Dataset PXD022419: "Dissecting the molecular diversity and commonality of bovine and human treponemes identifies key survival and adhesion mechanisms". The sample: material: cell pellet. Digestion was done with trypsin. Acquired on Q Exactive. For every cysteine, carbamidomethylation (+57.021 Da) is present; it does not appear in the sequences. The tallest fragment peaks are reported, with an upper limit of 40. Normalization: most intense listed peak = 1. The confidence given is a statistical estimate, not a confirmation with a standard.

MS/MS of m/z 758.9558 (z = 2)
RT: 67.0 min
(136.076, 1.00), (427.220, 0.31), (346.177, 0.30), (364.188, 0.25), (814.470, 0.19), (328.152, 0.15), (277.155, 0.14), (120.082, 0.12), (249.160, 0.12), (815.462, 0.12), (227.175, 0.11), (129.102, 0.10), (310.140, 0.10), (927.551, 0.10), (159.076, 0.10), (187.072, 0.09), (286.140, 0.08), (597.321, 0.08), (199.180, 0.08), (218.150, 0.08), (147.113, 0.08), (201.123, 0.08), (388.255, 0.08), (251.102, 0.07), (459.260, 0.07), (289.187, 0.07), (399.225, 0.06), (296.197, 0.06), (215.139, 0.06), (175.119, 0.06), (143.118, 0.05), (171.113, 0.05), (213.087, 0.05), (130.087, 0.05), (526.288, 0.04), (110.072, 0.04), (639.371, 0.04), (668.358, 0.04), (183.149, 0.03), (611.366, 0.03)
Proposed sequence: LSYLLLPTEVVAAK
Certainty: 0.99
Other contenders: -
Modified residues: none | Elemental formula: C72H121N15O20 | Bond coverage: 8 of 13 | Observed mass: 1515.897 Da | Order not shown by the fragments: L1-S2, P7-V10
Fragment assignments:
(136.076, 1.00) = Y immonium, (427.220, 0.31) = internal-PTEV, (346.177, 0.30) = b3-H2O, (364.188, 0.25) = b3, (814.470, 0.19) = y8, (328.152, 0.15) = internal-PTE, (277.155, 0.14) = internal-YL, (120.082, 0.12) = none, (249.160, 0.12) = internal-YL-CO, (815.462, 0.12) = none, (227.175, 0.11) = internal-LL, (129.102, 0.10) = y1-H2O, (310.140, 0.10) = internal-PTE-H2O, (927.551, 0.10) = y9, (159.076, 0.10) = none, (187.072, 0.09) = none, (286.140, 0.08) = none, (597.321, 0.08) = internal-PTEVVA, (199.180, 0.08) = internal-LL-CO, (218.150, 0.08) = y2, (147.113, 0.08) = y1, (201.123, 0.08) = b2, (388.255, 0.08) = y4, (251.102, 0.07) = internal-SY, (459.260, 0.07) = b4-H2O, (289.187, 0.07) = y3, (399.225, 0.06) = y8-NH3^2+, (296.197, 0.06) = none, (215.139, 0.06) = none, (175.119, 0.06) = none, (143.118, 0.05) = internal-VA-CO, (171.113, 0.05) = internal-VA, (213.087, 0.05) = none, (130.087, 0.05) = y1-NH3, (526.288, 0.04) = internal-PTEVV, (110.072, 0.04) = none, (639.371, 0.04) = none, (668.358, 0.04) = none, (183.149, 0.03) = none, (611.366, 0.03) = none